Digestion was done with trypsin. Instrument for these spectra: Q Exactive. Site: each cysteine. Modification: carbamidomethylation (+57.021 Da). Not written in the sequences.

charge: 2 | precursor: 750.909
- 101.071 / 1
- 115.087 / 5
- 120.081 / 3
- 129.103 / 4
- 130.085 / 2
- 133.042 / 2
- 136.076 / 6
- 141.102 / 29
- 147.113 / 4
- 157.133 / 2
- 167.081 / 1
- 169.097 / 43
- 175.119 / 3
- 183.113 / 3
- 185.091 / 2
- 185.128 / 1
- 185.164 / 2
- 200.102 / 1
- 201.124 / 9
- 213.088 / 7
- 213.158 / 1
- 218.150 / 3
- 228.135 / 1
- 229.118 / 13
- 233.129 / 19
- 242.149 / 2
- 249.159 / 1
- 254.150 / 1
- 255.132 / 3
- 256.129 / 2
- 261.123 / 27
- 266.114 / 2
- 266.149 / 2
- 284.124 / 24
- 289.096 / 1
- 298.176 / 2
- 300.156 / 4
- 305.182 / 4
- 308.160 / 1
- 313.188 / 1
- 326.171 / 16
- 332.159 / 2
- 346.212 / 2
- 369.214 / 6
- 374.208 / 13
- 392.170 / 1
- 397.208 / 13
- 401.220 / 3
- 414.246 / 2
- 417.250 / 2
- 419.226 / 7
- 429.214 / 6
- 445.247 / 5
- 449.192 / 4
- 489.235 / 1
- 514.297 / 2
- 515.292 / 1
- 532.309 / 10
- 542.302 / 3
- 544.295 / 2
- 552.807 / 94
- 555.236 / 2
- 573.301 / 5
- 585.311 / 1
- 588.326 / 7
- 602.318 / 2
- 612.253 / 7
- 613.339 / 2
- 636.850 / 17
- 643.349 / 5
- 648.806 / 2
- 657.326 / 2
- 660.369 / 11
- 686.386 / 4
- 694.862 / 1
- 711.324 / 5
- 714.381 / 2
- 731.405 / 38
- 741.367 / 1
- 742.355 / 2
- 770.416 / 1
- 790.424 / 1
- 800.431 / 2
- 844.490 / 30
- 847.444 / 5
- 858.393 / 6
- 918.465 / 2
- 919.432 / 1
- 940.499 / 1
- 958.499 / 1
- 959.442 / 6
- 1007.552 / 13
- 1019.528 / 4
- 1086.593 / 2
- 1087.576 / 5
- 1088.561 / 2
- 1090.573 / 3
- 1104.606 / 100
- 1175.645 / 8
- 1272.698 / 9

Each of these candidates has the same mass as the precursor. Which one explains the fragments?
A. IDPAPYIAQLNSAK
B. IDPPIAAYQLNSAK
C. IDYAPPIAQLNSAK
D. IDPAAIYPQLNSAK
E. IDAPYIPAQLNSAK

Pick A, IDPAPYIAQLNSAK. Compare the matched b and y ions: 20 for A, 12 for B, 13 for C, 15 for D and 15 for E.

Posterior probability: 99%
Annotated peaks: y1 at 147.11, y2 at 218.15, y3 at 305.18, y4 at 419.23, y5 at 532.31, y6 at 660.37, y7 at 731.41, y8 at 844.49, y9 at 1007.55, y10 at 1104.61, y10²⁺ at 552.81, y11 at 1175.65, y11²⁺ at 588.33, y12 at 1272.70, y12²⁺ at 636.85, b2 at 229.12, b3 at 326.17, b4 at 397.21, b6 at 657.33, b7 at 770.42, y1-H2O at 129.10, y1-NH3 at 130.09, y5-H2O at 514.30, y7-NH3 at 714.38, y10-H2O at 1086.59, y10-NH3 at 1087.58, y10-NH3²⁺ at 544.30, b3-H2O at 308.16, a2 at 201.12, a3 at 298.18, a4 at 369.21, int. PA-CO at 141.10, int. IA-CO at 157.13, int. PA at 169.10, int. DP-CO at 185.09, int. IA at 185.13, int. AQ at 200.10, int. DP at 213.09, int. LN at 228.14, int. PY-CO at 233.13, int. QL at 242.15, int. PY at 261.12, int. PAP at 266.15, int. DPA at 284.12, int. IAQ at 313.19, int. APY at 332.16, int. PYI at 374.21, int. PAPY at 429.21, int. APYI at 445.25, int. PAPYI at 542.30, int. PYIAQ at 573.30, int. PAPYIA at 613.34, int. PYIAQL at 686.39, imm(Q) at 101.07, imm(Y) at 136.08